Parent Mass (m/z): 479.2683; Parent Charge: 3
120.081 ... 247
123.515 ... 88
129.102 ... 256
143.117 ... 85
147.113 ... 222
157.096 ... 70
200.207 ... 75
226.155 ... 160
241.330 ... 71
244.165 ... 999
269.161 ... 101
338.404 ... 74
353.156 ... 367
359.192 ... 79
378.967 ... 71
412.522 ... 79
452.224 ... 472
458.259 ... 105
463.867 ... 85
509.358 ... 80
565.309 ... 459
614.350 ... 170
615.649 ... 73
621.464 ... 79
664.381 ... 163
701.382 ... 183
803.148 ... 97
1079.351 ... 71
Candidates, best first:
- (cam)-TGHVIVASGVVDPK (0.65)
- TGH(cam)VIVASGVVDPK (0.05)
- none of these (0.30)
Interpreted peaks for the first candidate: 147.113: y1, 244.165: y2, 359.192: y3, 458.259: y4, 614.350: y6, 701.382: y7, 353.156: b3, 452.224: b4, 565.309: b5, 664.381: b6, 129.102: y1-H2O, 226.155: y2-H2O, 157.096: int(GV)

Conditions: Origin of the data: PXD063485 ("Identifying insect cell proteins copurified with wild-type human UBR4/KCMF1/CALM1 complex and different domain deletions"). The sample was obtained from Trichoplusia ni. Experimental condition: strain: High Five cells; material: purified recombinant human UBR4/KCMF1/CALM1 complex with copurified insect proteins; extract: HisTrap affinity and size-exclusion purification. Enzyme used for proteolysis: trypsin. Fragmentation was carried out by HCD, with Orbitrap Exploris 480 as the instrument.